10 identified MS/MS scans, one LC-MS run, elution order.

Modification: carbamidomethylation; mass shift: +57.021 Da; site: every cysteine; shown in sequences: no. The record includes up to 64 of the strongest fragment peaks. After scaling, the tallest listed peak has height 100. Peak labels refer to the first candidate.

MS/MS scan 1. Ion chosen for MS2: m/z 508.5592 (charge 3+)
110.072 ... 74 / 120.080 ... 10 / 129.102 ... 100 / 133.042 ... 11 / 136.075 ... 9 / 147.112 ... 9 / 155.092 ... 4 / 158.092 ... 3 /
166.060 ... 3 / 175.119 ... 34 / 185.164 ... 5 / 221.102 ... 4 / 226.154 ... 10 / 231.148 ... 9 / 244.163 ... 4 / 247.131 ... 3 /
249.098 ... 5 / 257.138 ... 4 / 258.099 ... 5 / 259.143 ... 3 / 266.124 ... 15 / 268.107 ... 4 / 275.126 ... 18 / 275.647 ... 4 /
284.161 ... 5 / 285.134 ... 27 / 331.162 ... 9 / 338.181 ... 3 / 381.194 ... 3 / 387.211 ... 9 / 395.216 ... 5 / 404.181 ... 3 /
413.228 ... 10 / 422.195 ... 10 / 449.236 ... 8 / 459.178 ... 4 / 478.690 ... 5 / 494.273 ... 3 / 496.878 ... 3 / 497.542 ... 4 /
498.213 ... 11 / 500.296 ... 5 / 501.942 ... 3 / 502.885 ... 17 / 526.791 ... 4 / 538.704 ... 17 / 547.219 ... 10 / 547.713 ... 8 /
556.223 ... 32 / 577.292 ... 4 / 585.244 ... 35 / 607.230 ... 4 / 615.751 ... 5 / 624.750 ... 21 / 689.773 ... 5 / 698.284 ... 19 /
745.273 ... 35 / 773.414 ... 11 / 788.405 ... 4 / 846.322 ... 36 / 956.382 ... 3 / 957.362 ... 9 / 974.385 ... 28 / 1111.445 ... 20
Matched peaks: 175.12 [y1], 338.18 [y2], 498.21 [y3], 585.24 [y4], 745.27 [y5], 846.32 [y6], 974.39 [y7], 1111.45 [y8], 556.22 [y8++], 624.75 [y9++], 698.28 [y10++], 413.23 [b3], 275.65 [b4++], 158.09 [y1-NH3], 957.36 [y7-NH3], 478.69 [y7-H2O++], 547.22 [y8-H2O++], 547.71 [y8-NH3++], 615.75 [y9-H2O++], 689.77 [y10-NH3++], 259.14 [b2-NH3], 395.22 [b3-H2O], 331.16 [b5-NH3++], 381.19 [b6-H2O++], 502.89 [precursor-NH3+++], 247.13 [internal HH-CO], 257.14 [internal FH-CO], 266.12 [internal HQ], 275.13 [internal HH], 285.13 [internal FH], 422.20 [internal FHH], 110.07 [immonium H], 120.08 [immonium F], 133.04 [immonium C(cam)], 136.08 [immonium Y]
Peptide call: KFHHQTCSCYR
Confidence in the match: 0.99
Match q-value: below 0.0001
Organism: Homo sapiens
Order taken from the database: none

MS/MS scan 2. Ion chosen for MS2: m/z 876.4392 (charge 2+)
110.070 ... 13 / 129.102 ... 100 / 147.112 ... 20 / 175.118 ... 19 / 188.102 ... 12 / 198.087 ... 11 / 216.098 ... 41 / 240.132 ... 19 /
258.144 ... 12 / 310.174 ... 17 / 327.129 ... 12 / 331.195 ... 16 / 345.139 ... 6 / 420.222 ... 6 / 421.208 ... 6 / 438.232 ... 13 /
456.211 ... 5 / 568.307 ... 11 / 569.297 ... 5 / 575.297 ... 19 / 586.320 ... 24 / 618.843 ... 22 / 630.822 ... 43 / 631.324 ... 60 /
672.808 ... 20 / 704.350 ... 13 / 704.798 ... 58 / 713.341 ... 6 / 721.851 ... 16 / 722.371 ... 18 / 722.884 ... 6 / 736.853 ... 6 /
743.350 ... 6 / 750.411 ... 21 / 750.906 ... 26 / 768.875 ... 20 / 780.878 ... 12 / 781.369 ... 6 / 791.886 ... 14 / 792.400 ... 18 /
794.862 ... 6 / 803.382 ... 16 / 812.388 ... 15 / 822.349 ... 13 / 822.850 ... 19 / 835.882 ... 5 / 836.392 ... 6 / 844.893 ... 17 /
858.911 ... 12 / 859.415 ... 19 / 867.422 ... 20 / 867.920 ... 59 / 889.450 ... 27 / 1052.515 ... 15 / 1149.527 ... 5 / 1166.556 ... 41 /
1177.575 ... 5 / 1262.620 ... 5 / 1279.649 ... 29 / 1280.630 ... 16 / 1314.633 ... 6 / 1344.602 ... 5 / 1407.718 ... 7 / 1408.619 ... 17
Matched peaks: 147.11 [y1], 310.17 [y2], 438.23 [y3], 575.30 [y4], 889.45 [y7], 1052.52 [y8], 1166.56 [y9], 1279.65 [y10], 1407.72 [y11], 216.10 [b2], 345.14 [b3], 586.32 [b5], 1177.58 [b10], 1314.63 [b11], 721.85 [b12++], 803.38 [b13++], 129.10 [y1-H2O], 420.22 [y3-H2O], 421.21 [y3-NH3], 1149.53 [y9-NH3], 1262.62 [y10-NH3], 631.32 [y10-H2O++], 198.09 [b2-H2O], 327.13 [b3-H2O], 456.21 [b4-NH3], 568.31 [b5-H2O], 569.30 [b5-NH3], 713.34 [b12-NH3++], 794.86 [b13-NH3++], 188.10 [a2], 867.42 [precursor-H2O++], 867.92 [precursor-NH3++], 240.13 [internal EK-H2O], 258.14 [internal EK], 110.07 [immonium H]
Peptide call: NTEKLNYGKEHQYK
Confidence in the match: 0.99
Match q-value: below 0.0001
Organism: Homo sapiens
Order taken from the database: N1-T2, G8-E10

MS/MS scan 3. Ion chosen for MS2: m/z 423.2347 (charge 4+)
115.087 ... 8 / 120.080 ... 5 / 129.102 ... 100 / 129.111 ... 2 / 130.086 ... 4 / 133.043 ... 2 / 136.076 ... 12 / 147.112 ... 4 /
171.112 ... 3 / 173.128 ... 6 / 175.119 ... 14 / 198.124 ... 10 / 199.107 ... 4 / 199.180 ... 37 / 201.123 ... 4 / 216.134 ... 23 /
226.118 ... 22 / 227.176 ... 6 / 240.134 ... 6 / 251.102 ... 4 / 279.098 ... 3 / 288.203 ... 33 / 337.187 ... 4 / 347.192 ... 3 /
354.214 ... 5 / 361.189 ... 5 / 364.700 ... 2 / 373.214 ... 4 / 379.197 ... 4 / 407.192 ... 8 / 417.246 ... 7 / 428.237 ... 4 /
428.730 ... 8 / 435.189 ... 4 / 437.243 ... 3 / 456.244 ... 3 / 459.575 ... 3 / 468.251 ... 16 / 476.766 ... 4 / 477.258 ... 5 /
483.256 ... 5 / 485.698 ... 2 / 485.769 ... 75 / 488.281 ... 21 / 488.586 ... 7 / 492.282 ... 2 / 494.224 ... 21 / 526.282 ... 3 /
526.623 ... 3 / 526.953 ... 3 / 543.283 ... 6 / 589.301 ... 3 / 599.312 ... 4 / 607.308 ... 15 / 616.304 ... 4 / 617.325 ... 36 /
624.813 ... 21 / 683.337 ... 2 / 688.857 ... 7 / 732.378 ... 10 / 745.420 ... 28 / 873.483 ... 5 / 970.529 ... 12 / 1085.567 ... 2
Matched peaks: 175.12 [y1], 288.20 [y2], 417.25 [y3], 488.28 [y4], 617.33 [y5], 745.42 [y6], 373.21 [y6++], 873.48 [y7], 437.24 [y7++], 970.53 [y8], 485.77 [y8++], 1085.57 [y9], 543.28 [y9++], 624.81 [y10++], 688.86 [y11++], 459.58 [y11+++], 732.38 [y12++], 488.59 [y12+++], 526.28 [y13+++], 227.18 [b2], 599.31 [y5-H2O], 364.70 [y6-NH3++], 428.24 [y7-H2O++], 428.73 [y7-NH3++], 476.77 [y8-H2O++], 477.26 [y8-NH3++], 616.30 [y10-NH3++], 199.18 [a2], 173.13 [internal LS-CO], 198.12 [internal PQ-CO], 201.12 [internal LS], 216.13 [internal SK], 226.12 [internal PQ], 251.10 [internal YD-CO], 279.10 [internal YD], 354.21 [internal PQK], 361.19 [internal SKY-H2O], 379.20 [internal SKY], 407.19 [internal KYD], 483.26 [internal PQKE], 492.28 [internal LSKY], 494.22 [internal SKYD], 683.34 [internal PQKEAE], 136.08 [immonium Y]
Peptide call: LLSKYDPQKEAELR
Confidence in the match: 0.99
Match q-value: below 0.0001
Organism: Homo sapiens
Order taken from the database: none

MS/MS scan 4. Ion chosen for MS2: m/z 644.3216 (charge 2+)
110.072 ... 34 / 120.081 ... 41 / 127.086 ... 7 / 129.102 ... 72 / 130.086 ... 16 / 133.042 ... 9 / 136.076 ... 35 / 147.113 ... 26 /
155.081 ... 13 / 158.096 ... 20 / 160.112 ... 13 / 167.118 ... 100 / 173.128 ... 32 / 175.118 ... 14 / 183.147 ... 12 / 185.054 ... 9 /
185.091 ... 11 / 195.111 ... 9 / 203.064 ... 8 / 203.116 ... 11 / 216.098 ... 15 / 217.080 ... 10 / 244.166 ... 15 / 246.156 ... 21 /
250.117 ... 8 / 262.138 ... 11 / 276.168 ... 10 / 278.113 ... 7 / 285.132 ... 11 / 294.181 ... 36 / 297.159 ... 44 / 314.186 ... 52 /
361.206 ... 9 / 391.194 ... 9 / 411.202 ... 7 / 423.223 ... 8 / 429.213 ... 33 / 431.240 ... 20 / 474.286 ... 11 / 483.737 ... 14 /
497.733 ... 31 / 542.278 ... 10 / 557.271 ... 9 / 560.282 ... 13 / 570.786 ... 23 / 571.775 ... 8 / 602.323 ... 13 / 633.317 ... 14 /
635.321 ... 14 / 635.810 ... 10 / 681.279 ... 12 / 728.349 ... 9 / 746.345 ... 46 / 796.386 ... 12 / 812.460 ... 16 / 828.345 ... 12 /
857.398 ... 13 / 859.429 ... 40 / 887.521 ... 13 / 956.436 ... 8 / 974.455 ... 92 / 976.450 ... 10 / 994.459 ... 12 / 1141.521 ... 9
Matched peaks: 147.11 [y1], 294.18 [y2], 423.22 [y3], 796.39 [y6], 994.46 [b8], 497.73 [b8++], 1141.52 [b9], 129.10 [y1-H2O], 130.09 [y1-NH3], 276.17 [y2-H2O], 976.45 [b8-H2O], 635.81 [precursor-NH3++], 120.08 [immonium F], 136.08 [immonium Y]
Peptide call: KEAYLEMEFK
Confidence in the match: 0.90
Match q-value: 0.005
Organism: Homo sapiens
Order taken from the database: K1-Y4, L5-M7

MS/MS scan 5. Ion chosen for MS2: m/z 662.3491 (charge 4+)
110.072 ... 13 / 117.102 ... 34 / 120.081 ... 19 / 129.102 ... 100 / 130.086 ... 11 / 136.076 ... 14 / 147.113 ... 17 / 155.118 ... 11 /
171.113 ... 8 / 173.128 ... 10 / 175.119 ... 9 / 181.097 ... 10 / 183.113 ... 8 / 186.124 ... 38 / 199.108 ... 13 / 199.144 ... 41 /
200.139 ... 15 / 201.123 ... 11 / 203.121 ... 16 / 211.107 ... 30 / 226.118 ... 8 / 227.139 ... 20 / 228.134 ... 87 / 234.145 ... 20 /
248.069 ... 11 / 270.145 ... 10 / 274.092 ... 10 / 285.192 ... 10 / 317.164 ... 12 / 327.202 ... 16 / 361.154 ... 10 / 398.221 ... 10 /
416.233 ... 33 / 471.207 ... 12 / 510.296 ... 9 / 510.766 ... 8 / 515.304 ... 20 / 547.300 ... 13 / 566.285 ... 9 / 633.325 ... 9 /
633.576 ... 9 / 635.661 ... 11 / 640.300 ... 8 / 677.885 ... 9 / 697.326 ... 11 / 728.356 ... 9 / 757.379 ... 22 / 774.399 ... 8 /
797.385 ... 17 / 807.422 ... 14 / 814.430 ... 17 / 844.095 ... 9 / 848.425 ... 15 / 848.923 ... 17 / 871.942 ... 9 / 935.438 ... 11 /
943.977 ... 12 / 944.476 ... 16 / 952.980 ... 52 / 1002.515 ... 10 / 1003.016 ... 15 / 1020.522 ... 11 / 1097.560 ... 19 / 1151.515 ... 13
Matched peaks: 147.11 [y1], 234.15 [y2], 510.30 [y4], 935.44 [y8], 1151.52 [y10], 697.33 [y12++], 797.39 [y14++], 952.98 [y17++], 635.66 [y17+++], 1002.52 [y18++], 228.13 [b2], 327.20 [b3], 129.10 [y1-H2O], 130.09 [y1-NH3], 943.98 [y17-H2O++], 211.11 [b2-NH3], 200.14 [a2], 285.19 [internal GKV], 317.16 [internal MGK], 416.23 [internal VMGK], 110.07 [immonium H], 136.08 [immonium Y], 944.48 [y17-H2O++ 13C], 1003.02 [y18++ 13C]
Peptide call: VQVMGKVPTISINKTDGCHAYLSK
Confidence in the match: 0.99
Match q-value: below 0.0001
Organism: Homo sapiens
Order taken from the database: V1-Q2, M4-K6, P8-I10, S11-I12, N13-K14, T15-D16, G17-A20, Y21-L22

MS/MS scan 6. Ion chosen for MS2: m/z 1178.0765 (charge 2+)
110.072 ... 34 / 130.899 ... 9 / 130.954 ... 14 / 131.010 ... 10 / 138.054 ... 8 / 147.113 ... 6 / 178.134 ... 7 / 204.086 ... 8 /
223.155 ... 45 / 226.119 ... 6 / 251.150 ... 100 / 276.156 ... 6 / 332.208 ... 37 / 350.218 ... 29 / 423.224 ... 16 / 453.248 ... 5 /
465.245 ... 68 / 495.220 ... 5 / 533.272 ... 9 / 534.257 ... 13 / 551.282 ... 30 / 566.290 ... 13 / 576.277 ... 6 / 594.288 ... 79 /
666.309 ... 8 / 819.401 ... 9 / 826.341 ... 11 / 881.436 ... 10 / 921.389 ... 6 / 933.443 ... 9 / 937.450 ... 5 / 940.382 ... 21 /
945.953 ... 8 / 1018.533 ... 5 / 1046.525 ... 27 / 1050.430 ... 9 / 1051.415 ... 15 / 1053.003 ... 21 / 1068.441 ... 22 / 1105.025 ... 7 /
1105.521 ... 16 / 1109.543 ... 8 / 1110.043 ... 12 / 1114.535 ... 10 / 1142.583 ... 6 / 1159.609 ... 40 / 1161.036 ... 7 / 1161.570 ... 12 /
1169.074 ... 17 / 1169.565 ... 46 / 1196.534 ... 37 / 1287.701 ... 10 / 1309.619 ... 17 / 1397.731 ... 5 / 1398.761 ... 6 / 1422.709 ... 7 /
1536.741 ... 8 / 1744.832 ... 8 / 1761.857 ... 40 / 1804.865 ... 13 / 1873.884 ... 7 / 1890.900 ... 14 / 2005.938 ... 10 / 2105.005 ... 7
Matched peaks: 147.11 [y1], 276.16 [y2], 423.22 [y3], 551.28 [y4], 666.31 [y5], 826.34 [y6], 940.38 [y7], 1068.44 [y8], 1196.53 [y9], 1309.62 [y10], 1422.71 [y11], 1536.74 [y12], 1761.86 [y14], 881.44 [y14++], 1890.90 [y15], 945.95 [y15++], 2005.94 [y16], 2105.01 [y17], 1053.00 [y17++], 1109.54 [y18++], 251.15 [b2], 350.22 [b3], 465.25 [b4], 594.29 [b5], 819.40 [b7], 933.44 [b8], 1046.53 [b9], 1159.61 [b10], 1287.70 [b11], 1804.87 [b15], 1105.03 [b18++], 533.27 [y4-H2O], 534.26 [y4-NH3], 1050.43 [y8-H2O], 1051.42 [y8-NH3], 1744.83 [y14-NH3], 1873.88 [y15-NH3], 332.21 [b3-H2O], 576.28 [b5-H2O], 1142.58 [b10-NH3], 223.16 [a2], 566.29 [a5], 1018.53 [a9], 1169.07 [precursor-H2O++], 1169.57 [precursor-NH3++], 226.12 [internal PQ], 453.25 [internal PQNL], 110.07 [immonium H], 1105.52 [b18++ 13C], 1110.04 [y18++ 13C]
Peptide call: HLVDEPQNLIKQNCDQFEK
Confidence in the match: 0.99
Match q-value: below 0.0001
Organism: Bos taurus
Order taken from the database: P6-Q7

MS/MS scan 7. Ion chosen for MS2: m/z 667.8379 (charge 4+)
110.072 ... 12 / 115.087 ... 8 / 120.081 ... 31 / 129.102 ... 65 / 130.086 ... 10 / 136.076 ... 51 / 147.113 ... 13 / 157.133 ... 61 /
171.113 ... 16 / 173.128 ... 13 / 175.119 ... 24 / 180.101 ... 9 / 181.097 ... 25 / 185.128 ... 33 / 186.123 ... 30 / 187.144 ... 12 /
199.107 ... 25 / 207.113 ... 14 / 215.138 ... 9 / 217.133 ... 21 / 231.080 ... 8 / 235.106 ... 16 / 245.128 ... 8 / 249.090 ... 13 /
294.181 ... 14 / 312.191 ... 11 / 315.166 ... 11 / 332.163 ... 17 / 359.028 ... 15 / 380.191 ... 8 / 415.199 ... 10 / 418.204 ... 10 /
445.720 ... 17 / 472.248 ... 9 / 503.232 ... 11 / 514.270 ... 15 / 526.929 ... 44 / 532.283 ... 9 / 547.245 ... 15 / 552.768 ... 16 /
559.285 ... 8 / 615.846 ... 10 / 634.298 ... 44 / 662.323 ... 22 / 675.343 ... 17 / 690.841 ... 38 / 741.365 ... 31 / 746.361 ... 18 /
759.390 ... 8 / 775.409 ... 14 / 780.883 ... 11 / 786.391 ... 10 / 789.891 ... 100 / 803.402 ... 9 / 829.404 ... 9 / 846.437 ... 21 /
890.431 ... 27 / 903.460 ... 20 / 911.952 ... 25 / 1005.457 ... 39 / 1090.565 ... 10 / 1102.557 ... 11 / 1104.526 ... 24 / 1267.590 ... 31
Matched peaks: 175.12 [y1], 418.20 [y3], 547.25 [y4], 675.34 [y5], 803.40 [y6], 890.43 [y7], 445.72 [y7++], 1005.46 [y8], 503.23 [y8++], 1104.53 [y9], 552.77 [y9++], 1267.59 [y10], 634.30 [y10++], 690.84 [y11++], 741.37 [y12++], 789.89 [y13++], 526.93 [y13+++], 911.95 [y15++], 185.13 [b2], 332.16 [b3], 532.28 [b5], 846.44 [b8], 472.25 [b9++], 1090.57 [b10], 780.88 [y13-H2O++], 415.20 [b4-H2O], 514.27 [b5-H2O], 829.40 [b8-NH3], 157.13 [a2], 171.11 [internal PT-CO], 181.10 [internal PT-H2O], 186.12 [internal GK], 187.14 [internal TI-CO], 199.11 [internal PT], 215.14 [internal TI], 217.13 [internal PF-CO], 231.08 [internal M(+15.99)T-H2O], 245.13 [internal PF], 249.09 [internal M(+15.99)T], 294.18 [internal PTI-H2O], 312.19 [internal PTI], 315.17 [internal GKE], 120.08 [immonium F], 136.08 [immonium Y]
Peptide call: ALM(+15.99)TVGKEPFPTIYVDSQKENER
Confidence in the match: 0.99
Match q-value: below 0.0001
Organism: Homo sapiens
Order taken from the database: A1-L2, T4-V5, G6-E8, N21-E22

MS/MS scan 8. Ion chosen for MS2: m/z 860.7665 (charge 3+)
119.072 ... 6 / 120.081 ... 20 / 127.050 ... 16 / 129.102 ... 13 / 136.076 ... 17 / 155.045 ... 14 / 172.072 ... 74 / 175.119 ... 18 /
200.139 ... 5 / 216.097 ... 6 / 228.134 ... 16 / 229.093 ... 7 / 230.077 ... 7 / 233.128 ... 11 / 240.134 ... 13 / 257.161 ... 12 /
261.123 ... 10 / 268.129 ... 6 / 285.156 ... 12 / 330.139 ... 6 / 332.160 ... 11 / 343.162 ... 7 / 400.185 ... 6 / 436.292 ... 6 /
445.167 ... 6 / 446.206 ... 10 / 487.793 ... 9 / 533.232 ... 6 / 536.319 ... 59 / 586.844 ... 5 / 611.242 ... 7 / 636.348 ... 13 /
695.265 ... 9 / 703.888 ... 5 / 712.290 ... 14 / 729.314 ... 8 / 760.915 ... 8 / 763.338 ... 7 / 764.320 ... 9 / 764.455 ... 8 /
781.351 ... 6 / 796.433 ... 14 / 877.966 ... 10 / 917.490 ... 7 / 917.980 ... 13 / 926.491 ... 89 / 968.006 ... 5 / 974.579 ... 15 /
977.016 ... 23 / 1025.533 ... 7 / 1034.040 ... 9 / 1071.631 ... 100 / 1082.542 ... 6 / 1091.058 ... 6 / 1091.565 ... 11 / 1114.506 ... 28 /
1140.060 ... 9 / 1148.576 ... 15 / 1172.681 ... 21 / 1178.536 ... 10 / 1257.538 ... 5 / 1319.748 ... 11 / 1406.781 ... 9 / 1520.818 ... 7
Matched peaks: 175.12 [y1], 636.35 [y5], 974.58 [y8], 487.79 [y8++], 1071.63 [y9], 536.32 [y9++], 1172.68 [y10], 586.84 [y10++], 1319.75 [y11], 1406.78 [y12], 703.89 [y12++], 1520.82 [y13], 760.92 [y13++], 796.43 [y14++], 877.97 [y15++], 926.49 [y16++], 977.02 [y17++], 1034.04 [y18++], 1091.06 [y19++], 1148.58 [y20++], 172.07 [b2], 285.16 [b3], 400.19 [b4], 729.31 [b7], 917.49 [y16-H2O++], 917.98 [y16-NH3++], 968.01 [y17-H2O++], 1025.53 [y18-NH3++], 1082.54 [y19-NH3++], 1140.06 [y20-NH3++], 155.05 [b2-NH3], 268.13 [b3-NH3], 611.24 [b6-NH3], 712.29 [b7-NH3], 257.16 [a3], 200.14 [internal KA], 216.10 [internal NT], 228.13 [internal NI], 229.09 [internal NN], 230.08 [internal DN], 233.13 [internal PY-CO], 261.12 [internal PY], 330.14 [internal NNT], 332.16 [internal PYA], 343.16 [internal NID], 436.29 [internal PPIK], 445.17 [internal DNNT], 446.21 [internal PYAN], 533.23 [internal PYANS], 120.08 [immonium F], 136.08 [immonium Y], 1091.57 [y19++ 13C]
Peptide call: GNIDNNTPYANSFTPPIKAQYVR
Confidence in the match: 0.99
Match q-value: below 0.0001
Organism: Homo sapiens
Order taken from the database: G1-N2, P16-K18, A19-V22

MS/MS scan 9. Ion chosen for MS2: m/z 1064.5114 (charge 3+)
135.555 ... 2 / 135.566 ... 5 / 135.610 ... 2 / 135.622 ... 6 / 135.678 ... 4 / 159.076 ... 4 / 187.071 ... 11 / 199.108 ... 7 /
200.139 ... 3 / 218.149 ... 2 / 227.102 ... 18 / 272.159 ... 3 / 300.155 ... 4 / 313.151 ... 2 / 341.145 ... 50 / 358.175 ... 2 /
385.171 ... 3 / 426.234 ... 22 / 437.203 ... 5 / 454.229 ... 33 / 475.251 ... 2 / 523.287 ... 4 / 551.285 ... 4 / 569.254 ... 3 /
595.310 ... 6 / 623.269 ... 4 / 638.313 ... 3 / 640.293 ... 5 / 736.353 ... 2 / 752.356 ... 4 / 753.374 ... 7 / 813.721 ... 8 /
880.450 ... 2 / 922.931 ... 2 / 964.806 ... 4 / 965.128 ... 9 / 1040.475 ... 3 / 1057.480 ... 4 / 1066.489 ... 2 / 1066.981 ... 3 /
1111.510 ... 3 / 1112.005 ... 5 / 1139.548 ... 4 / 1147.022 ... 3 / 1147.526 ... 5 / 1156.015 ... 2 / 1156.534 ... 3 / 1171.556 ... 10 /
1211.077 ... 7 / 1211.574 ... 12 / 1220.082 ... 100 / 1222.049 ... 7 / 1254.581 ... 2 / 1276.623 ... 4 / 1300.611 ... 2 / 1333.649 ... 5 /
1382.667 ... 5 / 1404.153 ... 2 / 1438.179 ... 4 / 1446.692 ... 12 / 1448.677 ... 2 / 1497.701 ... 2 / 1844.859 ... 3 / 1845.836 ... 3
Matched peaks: 218.15 [y2], 475.25 [y4], 638.31 [y5], 752.36 [y6], 880.45 [y7], 1040.48 [y8], 1139.55 [y9], 1254.58 [y10], 1382.67 [y11], 1497.70 [y12], 1844.86 [y15], 922.93 [y15++], 1066.49 [y18++], 1171.56 [y20++], 1220.08 [y21++], 1276.62 [y22++], 1333.65 [y23++], 1446.69 [y25++], 187.07 [b2], 300.16 [b3], 640.29 [b6], 753.37 [b7], 1156.53 [b21++], 200.14 [y2-H2O], 1057.48 [y18-H2O++], 1211.08 [y21-H2O++], 1438.18 [y25-NH3++], 623.27 [b6-NH3], 736.35 [b7-NH3], 1147.53 [b21-H2O++], 1211.57 [b22-H2O++], 159.08 [a2], 272.16 [a3], 199.11 [internal PE-CO], 227.10 [internal PE], 341.15 [internal PEN], 454.23 [internal IPEN], 551.29 [internal PENLP], 595.31 [internal PPLTAD]
Peptide call: DAIPENLPPLTADFAEDKDVCKNYQEAK
Confidence in the match: 0.99
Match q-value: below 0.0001
Organism: Bos taurus
Order taken from the database: D1-A2, P4-E5, P9-L10, T11-D13, F14-E16, Q25-E26, A27-K28

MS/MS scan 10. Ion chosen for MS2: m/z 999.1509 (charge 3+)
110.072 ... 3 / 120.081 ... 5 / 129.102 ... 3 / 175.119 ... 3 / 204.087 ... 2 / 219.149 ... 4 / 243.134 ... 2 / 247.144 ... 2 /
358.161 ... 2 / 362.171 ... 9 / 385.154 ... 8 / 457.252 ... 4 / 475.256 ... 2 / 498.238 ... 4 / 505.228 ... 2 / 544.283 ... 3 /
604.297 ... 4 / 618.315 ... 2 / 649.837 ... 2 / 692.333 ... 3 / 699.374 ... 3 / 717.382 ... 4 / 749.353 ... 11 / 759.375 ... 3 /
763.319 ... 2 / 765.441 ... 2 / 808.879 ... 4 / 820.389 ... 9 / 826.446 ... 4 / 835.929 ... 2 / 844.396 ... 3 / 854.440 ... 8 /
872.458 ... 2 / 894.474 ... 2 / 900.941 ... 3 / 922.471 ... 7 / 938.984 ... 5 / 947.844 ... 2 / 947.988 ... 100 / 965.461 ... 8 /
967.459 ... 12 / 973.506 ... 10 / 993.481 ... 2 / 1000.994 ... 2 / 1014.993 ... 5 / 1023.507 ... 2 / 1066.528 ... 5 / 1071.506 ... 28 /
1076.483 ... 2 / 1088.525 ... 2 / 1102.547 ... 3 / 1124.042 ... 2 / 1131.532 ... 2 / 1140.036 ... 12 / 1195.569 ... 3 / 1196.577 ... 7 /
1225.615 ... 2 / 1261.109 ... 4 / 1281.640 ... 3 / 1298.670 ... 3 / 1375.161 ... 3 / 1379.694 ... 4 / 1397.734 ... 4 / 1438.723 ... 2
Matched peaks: 175.12 [y1], 692.33 [y7], 749.35 [y8], 820.39 [y9], 967.46 [y10], 1066.53 [y11], 1195.57 [y12], 1379.69 [y14], 1071.51 [y20++], 1140.04 [y21++], 1196.58 [y22++], 1261.11 [y23++], 1375.16 [y25++], 247.14 [b2], 362.17 [b3], 475.26 [b4], 604.30 [b5], 717.38 [b6], 854.44 [b7], 808.88 [b13++], 844.40 [b14++], 900.94 [b15++], 965.46 [b16++], 1014.99 [b17++], 1088.53 [b18++], 1124.04 [b19++], 699.37 [b6-H2O], 219.15 [a2], 826.45 [a7], 993.48 [precursor-NH3+++], 243.13 [internal LE], 358.16 [internal DLE], 505.23 [internal FDLE], 763.32 [internal PACRYD], 110.07 [immonium H], 120.08 [immonium F]
Peptide call: VFDLELHPACRYDALEVFAGSGTSGQR
Confidence in the match: 0.99
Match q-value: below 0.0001
Organism: Homo sapiens
Order taken from the database: V1-F2, P8-D13, S21-Q26

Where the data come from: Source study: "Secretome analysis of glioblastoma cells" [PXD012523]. Organism: Homo sapiens. Experimental condition: strain: LN308 glioblastoma cell line; material: conditioned medium (secretome); medium: serum-free DMEM; extract: ethanol-precipitated proteins, tryptic digest. Proteins were digested with trypsin. MS2 spectra: HCD, acquired on Q Exactive.